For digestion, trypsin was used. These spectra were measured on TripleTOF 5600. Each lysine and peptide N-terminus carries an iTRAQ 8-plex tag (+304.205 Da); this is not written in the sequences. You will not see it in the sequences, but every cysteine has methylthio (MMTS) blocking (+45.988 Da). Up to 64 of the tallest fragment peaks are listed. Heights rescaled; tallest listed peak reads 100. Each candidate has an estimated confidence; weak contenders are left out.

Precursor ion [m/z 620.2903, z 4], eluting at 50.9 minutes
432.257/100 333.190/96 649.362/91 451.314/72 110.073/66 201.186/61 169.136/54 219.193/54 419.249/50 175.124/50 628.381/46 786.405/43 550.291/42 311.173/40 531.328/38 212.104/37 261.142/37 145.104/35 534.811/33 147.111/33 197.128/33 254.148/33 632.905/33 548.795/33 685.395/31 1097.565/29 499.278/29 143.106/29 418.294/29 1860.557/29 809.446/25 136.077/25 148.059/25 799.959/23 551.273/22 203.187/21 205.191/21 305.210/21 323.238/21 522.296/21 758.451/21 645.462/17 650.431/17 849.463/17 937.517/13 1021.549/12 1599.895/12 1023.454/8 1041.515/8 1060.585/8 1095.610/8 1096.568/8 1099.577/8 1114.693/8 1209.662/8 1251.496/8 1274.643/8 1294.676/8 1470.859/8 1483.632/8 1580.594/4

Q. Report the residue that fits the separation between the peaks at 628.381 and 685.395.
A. It works out to 57.014, which fits glycine (G) (residue mass 57.021).

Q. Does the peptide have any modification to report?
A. The answer is no.

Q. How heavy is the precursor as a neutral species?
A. 2477.132 Da; that is (m/z − 1.00728) times 4.

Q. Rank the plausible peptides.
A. {"NMVHPNVICDGCNGPVVGTR": "99%"}

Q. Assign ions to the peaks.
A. 110.073 (imm H), 254.148 (int(GPV)), 305.210 (intact tag), 333.190 (y3), 419.249 (b1), 432.257 (y4), 522.296 (a2), 531.328 (y5), 548.795 (b7^2), 550.291 (b2), 628.381 (y6), 649.362 (b3), 685.395 (y7), 1096.568 (b7), 1209.662 (b8), 1251.496 (y12-18)